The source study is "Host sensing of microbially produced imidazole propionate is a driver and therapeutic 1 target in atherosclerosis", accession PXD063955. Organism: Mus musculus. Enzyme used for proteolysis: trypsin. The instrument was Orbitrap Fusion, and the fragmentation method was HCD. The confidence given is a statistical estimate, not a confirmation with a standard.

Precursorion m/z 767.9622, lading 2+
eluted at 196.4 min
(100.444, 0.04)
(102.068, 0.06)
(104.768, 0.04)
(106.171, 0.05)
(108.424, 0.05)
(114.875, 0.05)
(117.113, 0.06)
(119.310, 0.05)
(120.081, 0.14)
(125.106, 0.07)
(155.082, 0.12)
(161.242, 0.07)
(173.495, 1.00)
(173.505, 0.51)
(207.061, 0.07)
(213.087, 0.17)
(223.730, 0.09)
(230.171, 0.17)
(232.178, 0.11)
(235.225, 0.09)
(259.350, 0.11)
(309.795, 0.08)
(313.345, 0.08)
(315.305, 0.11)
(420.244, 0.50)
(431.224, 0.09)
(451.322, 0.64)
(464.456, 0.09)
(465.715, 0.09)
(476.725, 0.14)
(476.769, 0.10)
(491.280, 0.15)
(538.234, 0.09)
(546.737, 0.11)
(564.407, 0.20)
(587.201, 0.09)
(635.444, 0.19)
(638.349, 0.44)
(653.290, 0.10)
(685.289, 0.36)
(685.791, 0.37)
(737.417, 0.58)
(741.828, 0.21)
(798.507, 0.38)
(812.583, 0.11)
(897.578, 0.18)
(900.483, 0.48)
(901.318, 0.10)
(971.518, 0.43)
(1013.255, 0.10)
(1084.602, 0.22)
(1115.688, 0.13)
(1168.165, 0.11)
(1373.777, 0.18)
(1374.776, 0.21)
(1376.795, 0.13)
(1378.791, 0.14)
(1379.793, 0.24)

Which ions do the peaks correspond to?
120.08 is immonium F | 420.24 is b(1) | 451.32 is y(1) | 491.28 is b(2) | 564.41 is y(2) | 635.44 is y(3) | 638.35 is b(3) | 737.42 is b(4) | 798.51 is y(4) | 897.58 is y(5) | 900.48 is b(5) | 971.52 is b(6) | 1084.60 is b(7) | 1115.69 is y(7)

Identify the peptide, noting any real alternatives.
[TMTpro]-DAFVYAIK[TMTpro] (0.99)

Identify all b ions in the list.
b1, b2, b3, b4, b5, b6 and b7.

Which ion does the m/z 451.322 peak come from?
The annotation at m/z 451.322 is y(1), which stands for the last residue (K), charge 1+.